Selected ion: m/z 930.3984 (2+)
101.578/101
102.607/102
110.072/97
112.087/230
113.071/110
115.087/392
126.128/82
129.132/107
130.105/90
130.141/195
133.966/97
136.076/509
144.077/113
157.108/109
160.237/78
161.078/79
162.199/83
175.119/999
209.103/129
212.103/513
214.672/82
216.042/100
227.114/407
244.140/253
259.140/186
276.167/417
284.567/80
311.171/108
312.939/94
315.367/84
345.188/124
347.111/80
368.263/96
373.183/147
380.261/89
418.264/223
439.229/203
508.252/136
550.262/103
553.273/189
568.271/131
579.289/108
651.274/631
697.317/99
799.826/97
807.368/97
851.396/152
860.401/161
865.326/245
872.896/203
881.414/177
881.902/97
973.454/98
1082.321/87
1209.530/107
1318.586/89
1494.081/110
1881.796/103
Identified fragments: 175.119 y1 | 276.167 y2 | 439.229 y3 | 568.271 y4 | 697.317 y5 | 1209.530 y8 | 244.140 b2 | 373.183 b3 | 651.274 b5 | 807.368 b6 | 157.108 y1-H2O | 259.140 y2-NH3 | 550.262 y4-H2O | 799.826 y11-H2O++ | 227.114 b2-NH3 | 345.188 a3 | 881.414 parent-H3PO4++ | 112.087 Imm-R-NH3 | 136.076 Imm-Y | 216.042 Imm-Y(ph)
Suggested sequence: SREYDRLY[+79.9663]EEYTR
Chance of being right: 99%
Lower-ranked matches: -
Modifications: phosphorylation on Y8 | Error: -3.5 ppm | Explained intensity: 50% | Cleavages seen: 9 of 12 | Protein match: Phosphatidylinositol 3-kinase regulatory subunit alpha (Pik3r1, P26450) | Protein positions: 460-472 | Organism: Mus musculus

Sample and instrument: Biological source: Mus musculus. The sample: method: TMT labelled, phosphopeptide enrichment, LC-MS/MS; extract: phosphotyrosine enrichment. The protease here was trypsin. Fragmentation used: HCD.